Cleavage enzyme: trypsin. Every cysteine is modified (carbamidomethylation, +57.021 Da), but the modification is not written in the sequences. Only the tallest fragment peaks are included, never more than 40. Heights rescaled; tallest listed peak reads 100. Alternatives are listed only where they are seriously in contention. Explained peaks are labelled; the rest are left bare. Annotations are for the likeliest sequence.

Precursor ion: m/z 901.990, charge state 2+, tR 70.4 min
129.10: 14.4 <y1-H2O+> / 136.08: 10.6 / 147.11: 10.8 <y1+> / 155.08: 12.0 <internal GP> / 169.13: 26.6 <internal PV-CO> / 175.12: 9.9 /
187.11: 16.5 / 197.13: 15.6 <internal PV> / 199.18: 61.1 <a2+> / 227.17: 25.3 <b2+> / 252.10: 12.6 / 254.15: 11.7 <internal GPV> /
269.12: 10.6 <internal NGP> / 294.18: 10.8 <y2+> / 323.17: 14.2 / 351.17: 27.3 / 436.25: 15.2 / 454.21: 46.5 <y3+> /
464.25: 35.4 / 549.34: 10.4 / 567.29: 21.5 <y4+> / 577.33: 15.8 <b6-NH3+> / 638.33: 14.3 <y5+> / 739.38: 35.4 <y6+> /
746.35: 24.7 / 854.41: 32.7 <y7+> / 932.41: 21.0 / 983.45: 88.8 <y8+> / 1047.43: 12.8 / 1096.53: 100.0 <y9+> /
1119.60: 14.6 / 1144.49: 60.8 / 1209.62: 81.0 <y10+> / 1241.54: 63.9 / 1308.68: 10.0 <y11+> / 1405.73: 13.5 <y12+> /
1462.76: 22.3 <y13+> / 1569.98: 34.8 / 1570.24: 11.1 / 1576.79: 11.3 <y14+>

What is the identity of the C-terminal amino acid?
That is lysine (K).

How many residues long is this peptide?
Number of residues: 16.

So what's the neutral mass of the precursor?
A neutral mass of 1801.965 Da follows from (m/z − 1.00728) × 2.

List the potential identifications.
#1 IINGPVLIEDTALCFK, probability 99%

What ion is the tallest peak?
Assignment for m/z 1096.53: y9+, i.e. the last 9 residues (IEDTALCFK), charge 1+.

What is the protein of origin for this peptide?
Inosine triphosphate pyrophosphatase (A0A3Q0KGU1), residues 58 to 73.

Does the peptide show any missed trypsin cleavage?
It has none.